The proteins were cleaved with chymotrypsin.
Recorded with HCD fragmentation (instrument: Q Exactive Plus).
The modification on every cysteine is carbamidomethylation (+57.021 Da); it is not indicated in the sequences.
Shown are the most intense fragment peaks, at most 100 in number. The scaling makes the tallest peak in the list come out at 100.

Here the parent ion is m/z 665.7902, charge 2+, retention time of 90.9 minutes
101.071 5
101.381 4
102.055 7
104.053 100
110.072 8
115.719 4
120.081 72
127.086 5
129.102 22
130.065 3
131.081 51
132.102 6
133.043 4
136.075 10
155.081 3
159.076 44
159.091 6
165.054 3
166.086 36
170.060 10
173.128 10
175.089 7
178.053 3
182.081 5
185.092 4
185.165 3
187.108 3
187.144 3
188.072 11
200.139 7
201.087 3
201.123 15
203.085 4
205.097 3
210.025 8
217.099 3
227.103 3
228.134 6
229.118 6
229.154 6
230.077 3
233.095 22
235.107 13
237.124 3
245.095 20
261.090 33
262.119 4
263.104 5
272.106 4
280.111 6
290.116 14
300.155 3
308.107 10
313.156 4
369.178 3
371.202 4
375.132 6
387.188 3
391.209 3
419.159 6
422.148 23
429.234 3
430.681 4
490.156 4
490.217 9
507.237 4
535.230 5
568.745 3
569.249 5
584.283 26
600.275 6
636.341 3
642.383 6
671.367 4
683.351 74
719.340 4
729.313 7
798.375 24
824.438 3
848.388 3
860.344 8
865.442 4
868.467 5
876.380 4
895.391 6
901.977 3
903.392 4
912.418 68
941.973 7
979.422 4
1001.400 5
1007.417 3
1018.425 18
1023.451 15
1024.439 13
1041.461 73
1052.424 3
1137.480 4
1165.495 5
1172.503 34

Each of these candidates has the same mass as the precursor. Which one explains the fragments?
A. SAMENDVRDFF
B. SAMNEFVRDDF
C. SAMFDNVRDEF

Choice A (SAMENDVRDFF). The matched b and y ions number 14 for A, 7 for B and 6 for C.

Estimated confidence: 0.99
Ions assigned: y1 +F 166.09, y2 +F 313.16, y4 +RD 584.28, y5 +V 683.35, y6 +D 798.38, y7 +N 912.42, y8 +E 1041.46, y9 +M 1172.50, b2 +SA 159.08, b3 +M 290.12, b4 +E 419.16, b8 903.39, b9 +D 1018.43, b10 +F 1165.50, y7-NH3 895.39, y8-H2O 1023.45, y8-NH3 1024.44, b3-H2O 272.11, b9-NH3 1001.40, a2 131.08, a3 262.12, int AM-CO 175.09, int AM 203.09, int ND 230.08, int ME-CO 233.10, int DF-CO 235.11, int ME 261.09, int DF 263.10, int DVR 371.20, int MEN 375.13, immonium E 102.06, immonium M 104.05, immonium F 120.08